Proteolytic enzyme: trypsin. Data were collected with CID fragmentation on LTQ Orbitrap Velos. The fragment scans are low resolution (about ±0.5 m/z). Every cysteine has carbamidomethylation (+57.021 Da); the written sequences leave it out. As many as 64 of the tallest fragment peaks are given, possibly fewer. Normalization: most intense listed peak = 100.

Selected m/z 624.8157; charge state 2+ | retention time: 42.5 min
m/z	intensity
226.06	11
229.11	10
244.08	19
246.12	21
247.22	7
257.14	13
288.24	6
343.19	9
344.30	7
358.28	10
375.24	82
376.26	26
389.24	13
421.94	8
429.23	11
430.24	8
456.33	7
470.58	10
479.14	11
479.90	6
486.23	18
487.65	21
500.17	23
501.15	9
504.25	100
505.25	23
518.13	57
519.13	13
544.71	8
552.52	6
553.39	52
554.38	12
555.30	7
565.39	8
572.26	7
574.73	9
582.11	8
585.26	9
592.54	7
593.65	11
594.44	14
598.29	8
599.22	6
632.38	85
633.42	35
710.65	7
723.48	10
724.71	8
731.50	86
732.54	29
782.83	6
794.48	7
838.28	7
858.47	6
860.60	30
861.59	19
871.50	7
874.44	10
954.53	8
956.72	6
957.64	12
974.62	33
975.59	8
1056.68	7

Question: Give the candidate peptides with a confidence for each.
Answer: (+42.01)-TMNEVKESLR
Assignment confidence: very strong, 99%

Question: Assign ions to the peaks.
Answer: 288.24 [y2] | 375.24 [y3] | 504.25 [y4] | 632.38 [y5] | 731.50 [y6] | 860.60 [y7] | 974.62 [y8] | 553.39 [y9++] | 389.24 [b3] | 518.13 [b4] | 874.44 [b7] | 358.28 [y3-NH3] | 486.23 [y4-H2O] | 257.14 [b2-H2O] | 500.17 [b4-H2O] | 1056.68 [b9-H2O] | 376.26 [y3 iso1] | 505.25 [y4 iso1] | 519.13 [b4 iso1] | 633.42 [y5 iso1] | 732.54 [y6 iso1] | 861.59 [y7 iso1] | 975.59 [y8 iso1]